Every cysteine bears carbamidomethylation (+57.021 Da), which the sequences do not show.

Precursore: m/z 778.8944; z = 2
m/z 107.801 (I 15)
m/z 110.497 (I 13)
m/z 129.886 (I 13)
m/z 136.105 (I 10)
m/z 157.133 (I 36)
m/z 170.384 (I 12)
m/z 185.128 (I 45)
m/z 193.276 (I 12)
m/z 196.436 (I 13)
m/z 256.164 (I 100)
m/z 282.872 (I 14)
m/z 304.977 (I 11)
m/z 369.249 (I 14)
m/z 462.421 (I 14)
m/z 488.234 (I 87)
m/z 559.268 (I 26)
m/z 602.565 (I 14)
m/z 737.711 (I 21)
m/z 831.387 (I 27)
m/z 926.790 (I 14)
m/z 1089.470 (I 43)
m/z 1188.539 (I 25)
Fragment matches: 488.23 y4 | 559.27 y5 | 831.39 y8 | 1089.47 y10 | 1188.54 y11 | 185.13 b2 | 256.16 b3 | 369.25 b4 | 157.13 a2
Likeliest peptide: ALALVEESGQAPEDK
Conf.: 0.99
Mods: none | Cleavages seen: 7 of 14 | Protein: Zmp:0000000624 (C7orf50, A0A671WJ01) | Residues: 206-220 | Protein's organism: Sparus aurata | Order not fixed by the main ion series: A1-L2, S8-Q10, P12-K15

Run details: Organism(s): Sparus aurata. Enzyme: trypsin. The instrument in this experiment was Q Exactive.